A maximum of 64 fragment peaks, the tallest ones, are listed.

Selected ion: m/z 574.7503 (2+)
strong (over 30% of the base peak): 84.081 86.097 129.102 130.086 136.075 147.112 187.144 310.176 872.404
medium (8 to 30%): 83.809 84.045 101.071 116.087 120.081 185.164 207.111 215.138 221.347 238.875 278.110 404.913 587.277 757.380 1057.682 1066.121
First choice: M[Oxidation]EDGLYNYK [99%]
Monoisotopic mass: 1147.4856 Da | Precursor mass error: +0.4 ppm | Share of listed intensity explained: 69% | Cleavages seen: 5 of 8 | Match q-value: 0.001 | Organism: Flavobacterium johnsoniae | Order taken from the database: M1-E2, G4-L5, Y6-N7
Matched peaks: 147.112 [y1]; 310.176 [y2]; 587.277 [y4]; 757.380 [y6]; 872.404 [y7]; 129.102 [y1-H2O]; 130.086 [y1-NH3]; 278.110 [internal YN]; 84.045 [imm E-H2O]; 84.081 [imm K-NH3]; 86.097 [imm L/I]; 136.075 [imm Y]

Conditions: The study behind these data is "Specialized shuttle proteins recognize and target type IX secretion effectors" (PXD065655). The sample was prepared from Flavobacterium johnsoniae. Conditions of this sample: strain: CJ1827 (streptomycin-resistant derivative of ATCC 17061); material: cell lysate; medium: Casitone Yeast Extract (CYE); extract: anti-GFP co-immunoprecipitation after DSSO cross-linking. The proteins underwent trypsin digestion. Measured on Q Exactive Plus. Charge deconvolution was applied to those fragments whose charge was readable.